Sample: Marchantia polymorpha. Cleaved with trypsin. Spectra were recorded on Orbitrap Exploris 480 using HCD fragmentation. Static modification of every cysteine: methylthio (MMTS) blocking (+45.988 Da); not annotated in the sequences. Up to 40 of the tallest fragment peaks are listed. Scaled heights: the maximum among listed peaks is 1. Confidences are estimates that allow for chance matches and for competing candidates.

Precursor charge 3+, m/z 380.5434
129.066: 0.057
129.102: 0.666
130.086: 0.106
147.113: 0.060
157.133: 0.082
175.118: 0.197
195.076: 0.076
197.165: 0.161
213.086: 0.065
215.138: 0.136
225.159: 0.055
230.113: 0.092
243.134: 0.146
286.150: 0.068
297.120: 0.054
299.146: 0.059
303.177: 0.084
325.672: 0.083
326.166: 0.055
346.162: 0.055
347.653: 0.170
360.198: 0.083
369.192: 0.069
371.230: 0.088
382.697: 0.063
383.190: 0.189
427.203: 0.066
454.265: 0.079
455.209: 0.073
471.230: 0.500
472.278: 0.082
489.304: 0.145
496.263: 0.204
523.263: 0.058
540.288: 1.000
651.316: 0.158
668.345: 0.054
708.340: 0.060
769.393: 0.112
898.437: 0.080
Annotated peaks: {"175.118": "y1", "215.138": "internal-IE-CO", "225.159": "b2-NH3", "230.113": "internal-TQ", "243.134": "internal-IE", "286.150": "y2-NH3", "303.177": "y2", "325.672": "y6-H2O++", "326.166": "y6-NH3++", "360.198": "y3", "371.230": "b3", "454.265": "b4-H2O", "472.278": "b4", "523.263": "y5-NH3", "540.288": "y5", "651.316": "y6-NH3", "668.345": "y6", "769.393": "y7", "898.437": "y8"}
Peptide matches:
1. KIETQPT(-h2o)GQR	90%
Modified residues: dehydration on T7; Precursor mass error: -1.0 ppm; Matched intensity: 48%; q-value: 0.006; Source protein: peptidylprolyl isomerase (AXG93_3506s1310, A0A176VLL2); Protein positions: 154-163; Taxon: Marchantia polymorpha; Precursor neutral mass: 1138.608 Da; Order not shown by the fragments: K1-I2, P6-T7